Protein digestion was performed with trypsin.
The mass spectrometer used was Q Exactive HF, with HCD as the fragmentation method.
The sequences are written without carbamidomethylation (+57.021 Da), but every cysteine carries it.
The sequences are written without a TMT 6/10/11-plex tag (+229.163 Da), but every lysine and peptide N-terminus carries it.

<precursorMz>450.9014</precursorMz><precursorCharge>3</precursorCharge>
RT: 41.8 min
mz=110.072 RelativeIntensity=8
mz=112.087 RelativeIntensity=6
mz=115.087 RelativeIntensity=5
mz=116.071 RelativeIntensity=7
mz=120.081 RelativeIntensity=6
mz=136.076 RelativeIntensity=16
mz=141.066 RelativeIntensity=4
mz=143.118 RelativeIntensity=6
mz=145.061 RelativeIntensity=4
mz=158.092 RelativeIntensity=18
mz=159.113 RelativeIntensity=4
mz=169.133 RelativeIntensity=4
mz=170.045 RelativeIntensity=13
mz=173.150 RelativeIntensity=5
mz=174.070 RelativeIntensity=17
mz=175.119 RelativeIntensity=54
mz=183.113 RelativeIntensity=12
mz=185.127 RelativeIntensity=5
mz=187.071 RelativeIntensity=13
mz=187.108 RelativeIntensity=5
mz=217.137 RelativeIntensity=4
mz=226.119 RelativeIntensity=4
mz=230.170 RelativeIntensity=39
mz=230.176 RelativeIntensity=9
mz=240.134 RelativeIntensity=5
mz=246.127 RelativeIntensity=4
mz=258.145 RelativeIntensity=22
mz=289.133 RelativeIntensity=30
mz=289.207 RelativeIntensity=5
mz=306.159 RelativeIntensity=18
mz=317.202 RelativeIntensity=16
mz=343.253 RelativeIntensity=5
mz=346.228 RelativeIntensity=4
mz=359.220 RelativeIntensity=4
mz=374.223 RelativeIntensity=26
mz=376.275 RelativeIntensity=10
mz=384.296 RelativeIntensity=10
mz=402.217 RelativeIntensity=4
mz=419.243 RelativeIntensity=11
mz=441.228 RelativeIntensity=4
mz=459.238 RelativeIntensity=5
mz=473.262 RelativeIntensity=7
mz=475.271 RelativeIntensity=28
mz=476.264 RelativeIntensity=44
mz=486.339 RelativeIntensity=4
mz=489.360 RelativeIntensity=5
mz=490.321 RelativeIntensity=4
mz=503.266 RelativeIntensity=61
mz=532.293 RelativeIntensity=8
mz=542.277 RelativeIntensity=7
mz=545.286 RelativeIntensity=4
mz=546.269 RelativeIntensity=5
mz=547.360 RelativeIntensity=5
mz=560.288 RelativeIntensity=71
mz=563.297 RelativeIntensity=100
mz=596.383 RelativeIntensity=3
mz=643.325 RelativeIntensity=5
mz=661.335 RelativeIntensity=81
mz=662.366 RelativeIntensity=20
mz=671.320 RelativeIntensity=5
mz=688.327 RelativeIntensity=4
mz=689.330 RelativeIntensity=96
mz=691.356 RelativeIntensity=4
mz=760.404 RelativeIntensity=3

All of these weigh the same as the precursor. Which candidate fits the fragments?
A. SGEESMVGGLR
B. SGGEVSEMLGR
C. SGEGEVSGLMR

C
b and y ions matched: 4 for A, 5 for B and 11 for C.

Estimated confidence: secure, 99%
Interpreted peaks:
112.087,imm R-NH3
145.061,int. SG
158.092,y1-NH3
159.113,int. VS-CO
175.119,y1
187.071,int. GE
187.108,int. VS
230.170,tag ion
240.134,int. SGL-H2O
258.145,int. SGL
289.133,y2-NH3
289.207,a1
306.159,y2
317.202,b1
346.228,a2
374.223,b2
402.217,y3-NH3
419.243,y3
459.238,y4-NH3
475.271,a3
476.264,y4
503.266,b3
532.293,a4
542.277,b4-H2O
545.286,y5-H2O
546.269,y5-NH3
560.288,b4
563.297,y5
661.335,a5
662.366,y6
671.320,b5-H2O
689.330,b5